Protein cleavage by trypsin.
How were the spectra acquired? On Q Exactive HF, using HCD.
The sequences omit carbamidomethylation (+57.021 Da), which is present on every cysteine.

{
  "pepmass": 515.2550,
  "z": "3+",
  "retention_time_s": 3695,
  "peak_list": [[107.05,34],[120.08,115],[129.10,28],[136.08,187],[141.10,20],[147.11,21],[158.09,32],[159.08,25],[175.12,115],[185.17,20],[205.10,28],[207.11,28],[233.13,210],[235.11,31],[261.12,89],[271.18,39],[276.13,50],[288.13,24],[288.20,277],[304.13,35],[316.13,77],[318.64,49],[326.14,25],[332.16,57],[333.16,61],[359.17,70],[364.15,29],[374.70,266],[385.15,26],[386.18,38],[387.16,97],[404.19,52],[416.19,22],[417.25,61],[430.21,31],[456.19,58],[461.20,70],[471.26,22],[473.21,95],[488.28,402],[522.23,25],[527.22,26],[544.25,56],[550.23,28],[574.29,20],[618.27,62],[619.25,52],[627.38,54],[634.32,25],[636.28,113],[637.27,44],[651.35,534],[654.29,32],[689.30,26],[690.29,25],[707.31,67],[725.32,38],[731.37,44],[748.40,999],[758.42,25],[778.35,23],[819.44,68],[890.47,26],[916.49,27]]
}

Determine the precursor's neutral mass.
The value is 1542.743 Da, the product of (m/z − 1.00728) and 3.

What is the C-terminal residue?
R (arginine).

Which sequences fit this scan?
QGFAYSAAPYAEIR, probability 99%

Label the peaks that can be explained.
m/z 175.12: y1
m/z 288.20: y2
m/z 417.25: y3
m/z 488.28: y4
m/z 651.35: y5
m/z 748.40: y6
m/z 374.70: y6^2+
m/z 819.44: y7
m/z 890.47: y8
m/z 333.16: b3
m/z 404.19: b4
m/z 654.29: b6
m/z 725.32: b7
m/z 271.18: y2-17
m/z 471.26: y4-17
m/z 634.32: y5-17
m/z 731.37: y6-17
m/z 316.13: b3-17
m/z 386.18: b4-18
m/z 387.16: b4-17
m/z 550.23: b5-17
m/z 636.28: b6-18
m/z 707.31: b7-18
m/z 778.35: b8-18
m/z 158.09: a2
m/z 159.08: SA internal
m/z 205.10: GF internal
m/z 207.11: AY-28 internal
m/z 233.13: PY-28 internal
m/z 235.11: AY internal
m/z 261.12: PY internal
m/z 276.13: GFA internal
m/z 332.16: APY internal
m/z 364.15: YAE internal
m/z 461.20: PYAE internal
m/z 574.29: PYAEI internal
m/z 120.08: immonium F
m/z 136.08: immonium Y

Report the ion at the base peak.
The ion at m/z 748.40 is y6, corresponding to the last 6 residues (PYAEIR), charge 1+.

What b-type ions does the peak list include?
b3, b4, b6 and b7.

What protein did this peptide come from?
RagB/SusD domain protein (PBR_1733, D8DW12), residues 463 to 476.